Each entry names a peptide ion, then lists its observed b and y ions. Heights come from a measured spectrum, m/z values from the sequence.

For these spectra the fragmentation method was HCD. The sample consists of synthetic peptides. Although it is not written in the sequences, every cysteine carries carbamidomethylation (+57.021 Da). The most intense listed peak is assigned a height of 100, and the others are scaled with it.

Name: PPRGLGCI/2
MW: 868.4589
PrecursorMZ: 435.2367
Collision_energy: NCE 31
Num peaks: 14
132.102 13 y1
261.163 1 b5^2+
289.674 3 b6^2+
292.133 7 y2
349.154 1 y3
351.214 2 b3
369.689 12 b7^2+
386.710 3 y7^2+
408.235 2 b4
521.319 6 b5
578.341 21 b6
675.361 5 y6
738.372 4 b7
772.413 100 y7

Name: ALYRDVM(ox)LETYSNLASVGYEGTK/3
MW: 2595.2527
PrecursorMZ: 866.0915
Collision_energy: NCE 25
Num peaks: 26
147.113 10 y1
305.182 9 y3
434.225 7 y4
554.279 12 b9^2+
597.288 13 y5
604.803 15 b10^2+
654.309 67 y6
686.334 10 b11^2+
718.388 7 b6
753.378 25 y7
786.872 17 b13^2+
809.883 11 y15^2+
840.410 69 y8
843.414 100 b14^2+
865.424 20 b7
878.932 7 b15^2+
911.447 100 y9
978.508 10 b8
1024.531 18 y10
1107.550 29 b9
1138.574 11 y11
1208.598 20 b10
1225.606 19 y12
1371.661 11 b11
1489.717 8 y14
1572.736 7 b13

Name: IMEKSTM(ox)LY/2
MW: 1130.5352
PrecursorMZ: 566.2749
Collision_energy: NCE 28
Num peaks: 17
182.081 83 y1
245.132 50 b2
295.165 48 y2
374.174 10 b3
419.196 50 b7^2+
442.201 5 y3
475.738 7 b8^2+
502.269 5 b4
509.733 5 y8^2+
589.301 5 b5
630.280 2 y5
690.349 10 b6
758.375 19 y6
837.384 86 b7
887.418 100 y7
950.469 31 b8
1018.458 57 y8

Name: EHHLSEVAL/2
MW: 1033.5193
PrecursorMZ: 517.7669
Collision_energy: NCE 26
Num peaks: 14
132.102 50 y1
203.139 80 y2
267.109 4 b2
302.207 5 y3
367.167 22 b6^2+
404.168 11 b3
416.701 93 b7^2+
452.220 96 b8^2+
604.284 7 b5
733.326 62 b6
768.425 3 y7
832.395 100 b7
903.432 60 b8
905.484 1 y8

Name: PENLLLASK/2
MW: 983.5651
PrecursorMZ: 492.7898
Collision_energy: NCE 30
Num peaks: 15
147.113 24 y1
227.103 61 b2
234.145 39 y2
305.182 36 y3
341.146 35 b3
418.266 32 y4
454.230 26 b4
531.350 32 y5
567.314 18 b5
644.434 20 y6
680.398 10 b6
751.435 6 b7
758.477 100 y7
838.467 2 b8
887.520 78 y8

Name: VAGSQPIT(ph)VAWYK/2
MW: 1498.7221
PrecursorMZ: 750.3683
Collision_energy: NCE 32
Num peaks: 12
147.113 16 y1
171.113 36 b2
228.134 26 b3
310.176 33 y2
315.166 15 b4
443.225 19 b5
496.255 30 y3
529.260 24 y8^2+
567.293 61 y4
666.361 17 y5
1057.512 100 y8
1329.624 11 y11

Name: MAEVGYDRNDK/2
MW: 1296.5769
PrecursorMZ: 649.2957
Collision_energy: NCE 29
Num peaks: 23
147.113 8 y1
203.085 45 b2
262.140 3 y2
332.127 74 b3
376.183 2 y3
431.196 11 b4
434.201 6 y7^2+
483.736 23 y8^2+
488.217 3 b5
532.284 18 y4
548.257 36 y9^2+
583.775 35 y10^2+
647.311 12 y5
651.281 1 b6
766.308 3 b7
810.374 15 y6
867.396 100 y7
922.409 1 b8
966.464 40 y8
1036.452 3 b9
1095.506 24 y9
1151.479 11 b10
1166.544 12 y10

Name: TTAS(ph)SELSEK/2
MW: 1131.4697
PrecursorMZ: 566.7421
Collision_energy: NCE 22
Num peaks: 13
147.113 18 y1
203.103 90 b2
274.140 7 b3
276.155 9 y2
363.187 29 y3
465.694 23 y8^2+
476.271 17 y4
516.218 36 y9^2+
605.314 11 y5
692.346 18 y6
859.344 40 y7
930.382 100 y8
1031.429 10 y9

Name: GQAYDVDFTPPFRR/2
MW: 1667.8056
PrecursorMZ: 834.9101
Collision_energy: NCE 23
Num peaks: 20
175.119 12 y1
186.087 3 b2
257.124 5 b3
420.188 3 b4
460.759 36 y7^2+
518.272 4 y8^2+
535.215 4 b5
567.806 100 y9^2+
625.320 5 y10^2+
634.283 4 b6
672.394 12 y5
706.852 4 y11^2+
742.370 6 y12^2+
749.310 24 b7
773.442 3 y6
896.378 2 b8
920.510 38 y7
997.426 4 b9
1035.537 2 y8
1494.701 5 b13

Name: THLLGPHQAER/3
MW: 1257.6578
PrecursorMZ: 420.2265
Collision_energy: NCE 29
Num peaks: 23
175.119 29 y1
239.114 100 b2
304.162 6 y2
310.182 1 b6^2+
320.662 44 y5^2+
352.198 28 b3
369.188 49 y6^2+
375.199 43 y3
378.711 6 b7^2+
397.699 85 y7^2+
442.741 5 b8^2+
454.241 74 y8^2+
465.282 2 b4
478.259 2 b9^2+
503.257 88 y4
510.783 62 y9^2+
522.303 20 b5
579.312 4 y10^2+
619.356 6 b6
640.316 38 y5
737.369 15 y6
794.390 56 y7
907.474 11 y8

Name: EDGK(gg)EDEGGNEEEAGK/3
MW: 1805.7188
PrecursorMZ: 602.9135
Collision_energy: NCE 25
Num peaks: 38
147.113 8 y1
204.134 46 y2
245.077 38 b2
275.171 40 y3
302.098 5 b3
331.653 3 y6^2+
337.143 2 b5^2+
388.675 23 y7^2+
394.656 2 b6^2+
404.214 34 y4
417.185 16 y8^2+
445.696 30 y9^2+
459.178 8 b7^2+
487.689 4 b8^2+
510.217 10 y10^2+
533.257 78 y5
544.236 9 b4
567.731 10 y11^2+
573.221 7 b10^2+
632.252 13 y12^2+
637.742 3 b11^2+
662.299 74 y6
673.279 11 b5
753.321 10 y13^2+
766.785 3 b13^2+
776.342 44 y7
781.832 63 y14^2+
788.306 8 b6
833.364 51 y8
839.345 16 y15^2+
890.385 100 y9
917.348 7 b7
974.370 3 b8
1019.428 11 y10
1031.391 6 b9
1134.455 6 y11
1145.434 3 b10
1263.497 3 y12

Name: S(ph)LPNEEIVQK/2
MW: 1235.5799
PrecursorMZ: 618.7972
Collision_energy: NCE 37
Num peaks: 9
147.113 47 y1
275.171 38 y2
374.240 49 y3
478.756 100 y8^2+
487.324 29 y4
616.366 23 y5
745.409 42 y6
859.452 91 y7
956.505 67 y8

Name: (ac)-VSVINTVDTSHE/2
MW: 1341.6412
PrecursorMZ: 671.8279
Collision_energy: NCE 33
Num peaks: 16
148.060 5 y1
229.118 58 b2
285.119 69 y2
328.187 98 b3
372.151 34 y3
441.271 22 b4
473.199 39 y4
508.238 3 y9^2+
588.226 57 y5
656.361 5 b6
687.294 33 y6
788.342 42 y7
902.385 100 y8
1015.469 73 y9
1114.537 5 y10
1201.570 9 y11

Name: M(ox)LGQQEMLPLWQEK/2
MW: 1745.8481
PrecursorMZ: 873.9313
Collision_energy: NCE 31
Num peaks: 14
147.113 10 y1
261.127 19 b2
276.155 12 y2
318.148 4 b3
404.214 18 y3
446.207 4 b4
590.293 35 y4
715.361 3 y11^2+
800.430 100 y6
913.514 18 y7
947.432 3 b8
1044.555 4 y8
1173.597 7 y9
1301.656 4 y10